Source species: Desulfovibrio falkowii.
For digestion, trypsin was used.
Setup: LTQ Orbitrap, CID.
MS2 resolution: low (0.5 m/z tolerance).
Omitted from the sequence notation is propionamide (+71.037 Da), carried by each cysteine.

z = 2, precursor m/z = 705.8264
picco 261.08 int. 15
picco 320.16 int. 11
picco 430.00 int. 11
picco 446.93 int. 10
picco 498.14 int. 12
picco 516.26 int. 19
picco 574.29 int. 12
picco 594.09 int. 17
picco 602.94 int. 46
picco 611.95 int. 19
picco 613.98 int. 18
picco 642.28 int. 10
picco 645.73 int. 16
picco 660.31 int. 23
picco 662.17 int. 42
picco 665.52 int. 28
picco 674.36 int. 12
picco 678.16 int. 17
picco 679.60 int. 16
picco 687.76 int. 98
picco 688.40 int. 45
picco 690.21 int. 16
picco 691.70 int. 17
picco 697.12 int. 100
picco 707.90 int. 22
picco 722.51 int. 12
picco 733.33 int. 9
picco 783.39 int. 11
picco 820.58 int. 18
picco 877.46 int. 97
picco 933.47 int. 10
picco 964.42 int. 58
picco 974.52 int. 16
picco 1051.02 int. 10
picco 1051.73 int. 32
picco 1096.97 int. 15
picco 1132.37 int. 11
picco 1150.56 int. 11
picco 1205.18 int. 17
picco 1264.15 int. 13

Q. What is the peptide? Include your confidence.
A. STGNSSGSASNSLNK
Match confidence: 99%

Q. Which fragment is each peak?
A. 261.08 y2, 662.17 y6, 733.33 y7, 820.58 y8, 877.46 y9, 964.42 y10, 1051.73 y11, 611.95 y13^2, 446.93 b5, 678.16 b8, 1150.56 b13, 602.94 y13-H2O^2, 430.00 b5-NH3, 516.26 b6-H2O, 660.31 b8-H2O, 1132.37 b13-H2O, 574.29 b7-NH3 or y12-H2O^2, 697.12 p-H2O^2

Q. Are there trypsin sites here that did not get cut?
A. There are none.